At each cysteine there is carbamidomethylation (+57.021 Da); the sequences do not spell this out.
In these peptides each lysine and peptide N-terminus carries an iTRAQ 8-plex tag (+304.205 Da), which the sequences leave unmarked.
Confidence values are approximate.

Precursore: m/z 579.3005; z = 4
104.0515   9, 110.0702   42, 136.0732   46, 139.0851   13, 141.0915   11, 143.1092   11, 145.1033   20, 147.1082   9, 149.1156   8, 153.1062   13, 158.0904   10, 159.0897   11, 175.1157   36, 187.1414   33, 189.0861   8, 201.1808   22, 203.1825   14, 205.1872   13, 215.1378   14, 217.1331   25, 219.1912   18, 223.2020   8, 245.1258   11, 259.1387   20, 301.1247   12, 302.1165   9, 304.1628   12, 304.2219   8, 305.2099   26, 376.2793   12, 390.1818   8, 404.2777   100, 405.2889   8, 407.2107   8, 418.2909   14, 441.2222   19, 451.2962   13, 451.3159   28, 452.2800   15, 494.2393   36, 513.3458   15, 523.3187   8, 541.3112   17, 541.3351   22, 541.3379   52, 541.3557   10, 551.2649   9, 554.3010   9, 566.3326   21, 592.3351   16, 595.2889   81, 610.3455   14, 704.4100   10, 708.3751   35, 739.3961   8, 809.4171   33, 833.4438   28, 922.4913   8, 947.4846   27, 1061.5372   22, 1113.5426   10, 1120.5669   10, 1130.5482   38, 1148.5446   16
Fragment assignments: y(1) = 175.1157 | y(3) = 407.2107 | y(4) = 494.2393 | y(5) = 595.2889 | y(6) = 708.3751 | y(7) = 809.4171 | y(8) = 922.4913 | b(1) = 404.2777 | b(2) = 541.3379 | b(3) = 704.4100 | b(4) = 833.4438 | b(5) = 947.4846 | b(6) = 1061.5372 | b(7) = 1148.5446 | y(1)-NH3 = 158.0904 | y(2)-NH3 = 259.1387 | y(3)-NH3 = 390.1818 | b(7)-H2O = 1130.5482 | a(1) = 376.2793 | a(2) = 513.3458 | a(7) = 1120.5669 | internal TS = 189.0861 | internal LT = 215.1378 | internal PF-CO = 217.1331 | internal PF = 245.1258 | M immonium = 104.0515 | H immonium = 110.0702 | Y immonium = 136.0732 | tag ion = 305.2099
Interpretation: VHYENNSPFLTITSMTR
Estimated confidence: 0.99
Molecular formula: C95[13C]7H160N27[15N]O31S; Theoretical neutral mass: 2313.1730 Da; Error: -0.1 ppm; Protein's organism: Felis catus; Observed mass: 2313.173 Da

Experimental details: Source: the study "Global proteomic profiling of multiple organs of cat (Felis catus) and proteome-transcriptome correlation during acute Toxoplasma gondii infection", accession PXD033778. Sample: Felis catus. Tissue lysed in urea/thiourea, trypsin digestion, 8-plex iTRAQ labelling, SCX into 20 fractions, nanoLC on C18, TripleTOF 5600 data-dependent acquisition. Recorded for this sample: time: 7 days post-infection. The protein sample was treated with trypsin for digestion. Recorded on TripleTOF 5600.